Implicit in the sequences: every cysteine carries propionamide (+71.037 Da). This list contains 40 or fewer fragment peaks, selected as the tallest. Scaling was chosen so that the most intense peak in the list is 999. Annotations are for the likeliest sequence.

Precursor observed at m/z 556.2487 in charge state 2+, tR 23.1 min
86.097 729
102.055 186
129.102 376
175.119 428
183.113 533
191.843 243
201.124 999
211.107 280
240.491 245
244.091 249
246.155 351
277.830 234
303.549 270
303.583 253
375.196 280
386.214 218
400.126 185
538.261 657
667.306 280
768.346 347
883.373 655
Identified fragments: y1 +R (175.119); y2 +A (246.155); y3 +E (375.196); y4 +Y (538.261); y5 +E (667.306); y6 +T (768.346); y7 +D (883.373); b2-H2O (211.107); a1 (102.055); a2 (201.124)
Rank 1: EVDTEYEAR
Conf.: 0.99
Chemical formula: C46H70N12O20; Calculated monoisotopic mass: 1110.4829 Da; Backbone bonds with an ion: 7 of 8; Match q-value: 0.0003; Organism: Bos taurus

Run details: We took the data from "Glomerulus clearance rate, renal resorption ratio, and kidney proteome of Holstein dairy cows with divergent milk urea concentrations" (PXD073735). Organism(s): Bos taurus. Digestion enzyme: trypsin. Analysis was carried out on Q Exactive HF.